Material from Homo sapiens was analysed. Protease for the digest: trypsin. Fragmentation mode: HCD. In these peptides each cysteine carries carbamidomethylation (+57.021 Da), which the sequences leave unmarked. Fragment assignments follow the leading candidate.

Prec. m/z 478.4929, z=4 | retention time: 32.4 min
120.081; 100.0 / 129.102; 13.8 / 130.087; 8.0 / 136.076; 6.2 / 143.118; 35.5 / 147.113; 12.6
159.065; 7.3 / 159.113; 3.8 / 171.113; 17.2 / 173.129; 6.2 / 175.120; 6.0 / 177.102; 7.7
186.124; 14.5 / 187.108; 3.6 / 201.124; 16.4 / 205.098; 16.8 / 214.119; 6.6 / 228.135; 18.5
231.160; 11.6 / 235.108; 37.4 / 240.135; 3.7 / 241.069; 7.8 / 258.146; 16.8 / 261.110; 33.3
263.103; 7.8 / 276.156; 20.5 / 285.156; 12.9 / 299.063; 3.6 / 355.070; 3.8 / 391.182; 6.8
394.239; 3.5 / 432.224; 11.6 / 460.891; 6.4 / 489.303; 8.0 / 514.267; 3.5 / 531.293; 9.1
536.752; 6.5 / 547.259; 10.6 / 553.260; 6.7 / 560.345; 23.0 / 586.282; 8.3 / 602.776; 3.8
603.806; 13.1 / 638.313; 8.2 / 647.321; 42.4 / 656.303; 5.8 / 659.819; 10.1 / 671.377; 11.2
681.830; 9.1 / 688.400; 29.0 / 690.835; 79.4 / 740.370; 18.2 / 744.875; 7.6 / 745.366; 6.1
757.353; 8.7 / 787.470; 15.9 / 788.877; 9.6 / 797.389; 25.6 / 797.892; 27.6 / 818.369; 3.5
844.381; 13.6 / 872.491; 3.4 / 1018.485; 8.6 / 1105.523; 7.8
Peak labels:
mz,ion
147.113,y1 +K
276.156,y2 +E
391.182,y3 +D
547.259,y9^2
603.806,y10^2 +I
647.321,y11^2 +S
690.835,y12^2 +S
460.891,y12^3
740.370,y13^2 +V
797.389,y14^2 +N
205.098,b2 +FG
432.224,b4 +LN
531.293,b5 +V
129.102,y1-H2O
130.087,y1-NH3
258.146,y2-H2O
638.313,y11-H2O^2
681.830,y12-H2O^2
788.877,y14-NH3^2
514.267,b5-NH3
177.102,a2
143.118,int GL-CO
159.113,int VS-CO
171.113,int GL
173.129,int SI-CO
186.124,int NV-CO
187.108,int VS
201.124,int SI
214.119,int NV
228.135,int LN
285.156,int GLN
120.081,immonium F
797.892,y14^2+i
Call: FGLNVSSISRKSEDDEK (almost certain)
Elemental formula: C80H131N23O31
Precursor error: +2.3 ppm
Share of listed intensity explained: 66%
Source protein: SAP domain-containing ribonucleoprotein (SARNP, P82979)
Precursor neutral mass: 1909.942 Da